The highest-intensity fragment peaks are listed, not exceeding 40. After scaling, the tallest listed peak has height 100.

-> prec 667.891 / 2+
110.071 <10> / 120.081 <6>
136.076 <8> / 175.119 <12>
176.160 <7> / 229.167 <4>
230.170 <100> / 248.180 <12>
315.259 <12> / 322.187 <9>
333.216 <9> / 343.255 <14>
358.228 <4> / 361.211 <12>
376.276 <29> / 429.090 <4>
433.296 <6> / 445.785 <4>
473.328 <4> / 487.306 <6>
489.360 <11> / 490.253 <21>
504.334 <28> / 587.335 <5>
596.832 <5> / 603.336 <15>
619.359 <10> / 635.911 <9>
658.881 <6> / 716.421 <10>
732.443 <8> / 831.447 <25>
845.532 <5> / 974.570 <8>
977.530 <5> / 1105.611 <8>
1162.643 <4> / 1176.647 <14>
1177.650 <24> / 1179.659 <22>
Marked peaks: 376.276 = y1; 504.334 = y2; 619.359 = y3; 732.443 = y4; 845.532 = y5; 974.570 = y6; 361.211 = b1; 490.253 = b2; 603.336 = b3; 716.421 = b4; 831.447 = b5; 487.306 = y2-NH3; 333.216 = a1; 658.881 = parent-H2O++; 230.170 = cleaved tag
Ranked matches:
1. [TMT6plex]-MELLDQK[TMT6plex] (confidence 0.99)
PTMs: a TMT 6/10/11-plex tag on the N-terminus and a TMT 6/10/11-plex tag on K7 | Calculated mass: 1333.7681 Da | Bonds covered: 6 of 6 | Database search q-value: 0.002 | Source protein: PRKCA-binding protein (Pick1, Q9EP80) | Position in protein: 319-325 | Protein's organism: Rattus norvegicus | Neutral mass: 1333.767 Da | Order taken from the database: none

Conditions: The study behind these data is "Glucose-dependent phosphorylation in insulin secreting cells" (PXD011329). organism=Rattus norvegicus. Sample details: strain: INS-1E; material: cell lysate; medium: Krebs-Ringer bicarbonate HEPES buffer; multiplexed conditions: high glucose 16.7 mM and low glucose 2.5 mM at 5, 30 and 60 min. Enzyme: trypsin. Source instrument: LTQ Orbitrap Elite.